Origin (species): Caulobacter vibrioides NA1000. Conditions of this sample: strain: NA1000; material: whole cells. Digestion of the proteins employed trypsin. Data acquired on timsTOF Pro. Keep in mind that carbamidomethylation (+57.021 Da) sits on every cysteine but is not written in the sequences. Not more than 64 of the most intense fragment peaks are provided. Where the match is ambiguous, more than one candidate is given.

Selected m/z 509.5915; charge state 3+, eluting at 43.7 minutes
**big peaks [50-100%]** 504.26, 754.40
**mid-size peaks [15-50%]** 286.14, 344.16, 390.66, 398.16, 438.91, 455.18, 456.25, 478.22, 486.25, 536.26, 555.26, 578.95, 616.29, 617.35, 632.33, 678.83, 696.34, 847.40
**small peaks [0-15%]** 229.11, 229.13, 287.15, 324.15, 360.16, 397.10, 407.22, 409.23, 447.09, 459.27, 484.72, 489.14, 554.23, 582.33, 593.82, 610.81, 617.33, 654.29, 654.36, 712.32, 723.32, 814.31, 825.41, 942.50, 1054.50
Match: GIGDLMWHLPTMR (99%)
Elemental formula: C68H107N19O17S2
Monoisotopic mass: 1525.7534 Da
Error: -0.5 ppm
Share of listed intensity explained: 43%
Bonds covered: 6 of 12
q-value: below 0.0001
Source protein: ADP-heptose:LPS heptosyltransferase (CCNA_03416, A0A0H3CD77)
Position in protein: 18-30
Precursor neutral mass: 1525.753 Da
Stretches of unproven order: G1-I2, G3-L5, M6-W7, T11-R13
Fragment matches: y6 = 754.40, y4 = 504.26, y11(2+) = 678.83, y5 = 617.35, int. IGD = 286.14, y4-18 = 486.25, y8(2+) = 536.26, b5 = 456.25, y3 = 407.22, int. DLM = 360.16, y8-17 = 1054.50